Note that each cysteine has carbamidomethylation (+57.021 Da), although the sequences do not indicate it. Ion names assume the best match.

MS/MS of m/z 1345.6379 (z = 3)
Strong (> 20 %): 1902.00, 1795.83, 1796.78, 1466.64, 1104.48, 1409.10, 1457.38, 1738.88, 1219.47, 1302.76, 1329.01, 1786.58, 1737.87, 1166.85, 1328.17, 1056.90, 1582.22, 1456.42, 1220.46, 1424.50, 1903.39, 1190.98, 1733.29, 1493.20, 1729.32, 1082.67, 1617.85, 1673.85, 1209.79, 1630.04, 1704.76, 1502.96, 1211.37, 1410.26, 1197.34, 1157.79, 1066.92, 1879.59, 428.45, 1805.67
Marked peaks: 1104.48: y10; 1219.47: y11 +D; 1502.96: y14 +AVL; 1617.85: y15 +D; 1704.76: y16 +S; 1066.92: b19++; 1209.79: b22++ +VVS; 1409.10: b26++; 1466.64: b27++ +D; 1582.22: b29++ +AC; 1673.85: b31++ +LA; 1737.87: b32++ +Q; 1795.83: b33++ +D; 1197.34: b33+++; 1457.38: b27-H2O++; 1302.76: b24++ or y36+++; 1493.20: b28-NH3++ or b28-H2O++; 1729.32: b32-NH3++ or b32-H2O++; 1733.29: y33-NH3++ or y33-H2O++; 1220.46: y11 iso1
Suggested sequence: EYLFTSESVNEGHPDKLADVVSDAVLDACLAQDPDSK (90%)
Modifications: only the fixed ones
Theoretical neutral mass: 4033.8739 Da
Mass error: +4.5 ppm
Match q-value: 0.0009
Precursor neutral mass: 4033.892 Da

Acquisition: Conditions of this sample: organism: Thraustochytrium sp; strain: ATCC 26185; material: cells; treatment: NaCl 0 g/L. Protein cleavage by trypsin. The fragmentation method was CID. Fragments were measured at unit resolution, so match them within 0.5 m/z.